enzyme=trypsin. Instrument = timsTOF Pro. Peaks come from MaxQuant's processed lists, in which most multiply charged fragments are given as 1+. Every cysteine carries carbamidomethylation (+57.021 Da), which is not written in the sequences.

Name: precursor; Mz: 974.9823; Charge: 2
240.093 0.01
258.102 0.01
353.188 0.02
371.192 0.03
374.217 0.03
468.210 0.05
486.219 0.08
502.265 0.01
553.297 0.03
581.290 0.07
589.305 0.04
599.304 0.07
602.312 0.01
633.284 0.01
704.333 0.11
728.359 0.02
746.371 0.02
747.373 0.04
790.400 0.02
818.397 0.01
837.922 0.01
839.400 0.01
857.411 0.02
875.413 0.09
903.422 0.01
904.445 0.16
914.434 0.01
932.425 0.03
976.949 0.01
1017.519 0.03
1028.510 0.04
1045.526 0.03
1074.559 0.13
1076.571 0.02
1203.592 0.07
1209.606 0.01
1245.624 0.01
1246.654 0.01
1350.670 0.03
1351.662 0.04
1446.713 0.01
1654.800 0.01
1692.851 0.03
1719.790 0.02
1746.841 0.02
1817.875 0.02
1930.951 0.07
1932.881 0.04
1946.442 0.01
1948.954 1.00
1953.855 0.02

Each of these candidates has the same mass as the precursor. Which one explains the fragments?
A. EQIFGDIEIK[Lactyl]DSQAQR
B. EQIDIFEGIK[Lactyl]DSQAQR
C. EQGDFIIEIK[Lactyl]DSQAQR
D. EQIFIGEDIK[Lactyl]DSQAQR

The answer is B. Count of matched b and y ions: 10 for A, 18 for B, 9 for C and 10 for D.

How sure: probable, 90%
Explained peaks:
y3 374.217
y4 502.265
y5 589.305
y6 704.333
y7 904.445
y8 1017.519
y9 1074.559
y10 1203.592
y10²⁺ 602.312
y11 1350.670
b3 371.192
b4 486.219
b5 599.304
b6 746.371
b7 875.413
b8 932.425
b9 1045.526
b10 1245.624
y12-NH3 1446.713
y14-NH3²⁺ 837.922
b2-H2O 240.093
b3-H2O 353.188
b4-H2O 468.210
b5-H2O 581.290
b6-H2O 728.359
b7-H2O 857.411
b8-H2O 914.434
b9-NH3 1028.510
parent 1948.954
y11 isotope 1351.662